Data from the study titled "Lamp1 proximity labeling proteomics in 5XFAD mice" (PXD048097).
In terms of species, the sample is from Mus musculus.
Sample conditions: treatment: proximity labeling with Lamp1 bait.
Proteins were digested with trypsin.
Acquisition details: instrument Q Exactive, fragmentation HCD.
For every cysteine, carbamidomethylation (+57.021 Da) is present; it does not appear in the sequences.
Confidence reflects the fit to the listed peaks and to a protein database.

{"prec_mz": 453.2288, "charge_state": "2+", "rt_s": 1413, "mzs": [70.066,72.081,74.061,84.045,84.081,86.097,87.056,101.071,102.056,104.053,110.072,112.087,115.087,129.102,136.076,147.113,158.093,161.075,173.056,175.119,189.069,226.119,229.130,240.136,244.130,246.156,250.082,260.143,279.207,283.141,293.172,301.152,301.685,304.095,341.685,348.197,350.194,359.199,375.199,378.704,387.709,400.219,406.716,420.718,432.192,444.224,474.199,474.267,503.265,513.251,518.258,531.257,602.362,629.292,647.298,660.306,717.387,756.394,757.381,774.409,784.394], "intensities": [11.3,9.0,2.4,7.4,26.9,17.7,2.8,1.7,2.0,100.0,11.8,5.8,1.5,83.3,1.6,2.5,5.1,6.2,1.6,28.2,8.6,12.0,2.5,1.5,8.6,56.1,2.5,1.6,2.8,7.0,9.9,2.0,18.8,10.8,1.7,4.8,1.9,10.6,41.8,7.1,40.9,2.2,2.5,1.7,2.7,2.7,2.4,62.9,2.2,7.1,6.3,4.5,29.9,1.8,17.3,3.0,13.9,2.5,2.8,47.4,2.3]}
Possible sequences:
- MGDKVEAR [0.99]
PTMs: none
Calculated monoisotopic mass: 904.4437 Da
Bond coverage: 7 of 7
Matched peaks: 72.081 = V immonium; 84.045 = E-H2O immonium; 84.081 = K-NH3 immonium; 102.056 = E immonium; 104.053 = M immonium; 112.087 = R-NH3 immonium; 158.093 = y1-NH3+; 161.075 = a2+; 173.056 = internal GD; 175.119 = y1+; 189.069 = b2+; 229.130 = y2-NH3+; 244.130 = internal DK; 246.156 = y2+; 293.172 = y5-NH3++; 301.152 = internal GDK; 301.685 = y5++; 304.095 = b3+; 350.194 = y6-H2O++; 359.199 = y6++; 375.199 = y3+; 378.704 = y7-H2O++; 387.709 = y7++; 400.219 = internal GDKV; 432.192 = b4+; 444.224 = precursor-H2O++; 474.267 = y4+; 503.265 = a5+; 513.251 = b5-H2O+; 531.257 = b5+; 602.362 = y5+; 660.306 = b6+; 717.387 = y6+; 756.394 = y7-H2O+; 757.381 = y7-NH3+; 774.409 = y7+